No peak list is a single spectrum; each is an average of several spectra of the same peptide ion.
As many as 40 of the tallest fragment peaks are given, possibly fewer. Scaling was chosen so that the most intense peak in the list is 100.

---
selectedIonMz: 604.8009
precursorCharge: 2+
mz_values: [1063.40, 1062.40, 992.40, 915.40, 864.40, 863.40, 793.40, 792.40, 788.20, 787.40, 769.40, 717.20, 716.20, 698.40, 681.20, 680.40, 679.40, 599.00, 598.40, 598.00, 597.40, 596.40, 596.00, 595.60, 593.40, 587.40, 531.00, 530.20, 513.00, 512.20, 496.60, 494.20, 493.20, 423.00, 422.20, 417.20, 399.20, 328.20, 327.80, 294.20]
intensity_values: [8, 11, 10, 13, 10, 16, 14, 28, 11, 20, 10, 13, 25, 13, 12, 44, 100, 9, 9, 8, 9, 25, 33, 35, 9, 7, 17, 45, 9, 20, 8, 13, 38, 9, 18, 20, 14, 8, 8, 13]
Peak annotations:
* 294.20 = y(2)+ +FK
* 422.20 = y(3)+ +Q
* 493.20 = y(4)+ +A
* 679.40 = y(5)+ +W
* 792.40 = y(6)+ +I
* 863.40 = y(7)+ +A
* 992.40 = y(8)+ +E
* 417.20 = b(4)+
* 530.20 = b(5)+ +I
* 716.20 = b(6)+ +W
* 787.40 = b(7)+ +A
* 915.40 = b(8)+ +Q
* 1062.40 = b(9)+ +F
* 328.20 = b(3)-H2O+
* 399.20 = b(4)-H2O+
* 512.20 = b(5)-H2O+
* 769.40 = b(7)-H2O+
* 595.60 = precursor-H2O++
* 494.20 = y(4)+ iso1
* 680.40 = y(5)+ iso1
* 717.20 = b(6)+ iso1
* 793.40 = y(6)+ iso1
* 864.40 = y(7)+ iso1
* 1063.40 = b(9)+ iso1
Rank 1: DTEAIWAQFK, 99%
PTMs: none
Chemical formula: C56H81N13O17
Calculated monoisotopic mass: 1207.5873 Da
Bonds covered: 8 of 9

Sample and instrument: This sample is of Danio rerio origin. Spectra were acquired by CID fragmentation. The fragment scans are low resolution (about ±0.5 m/z).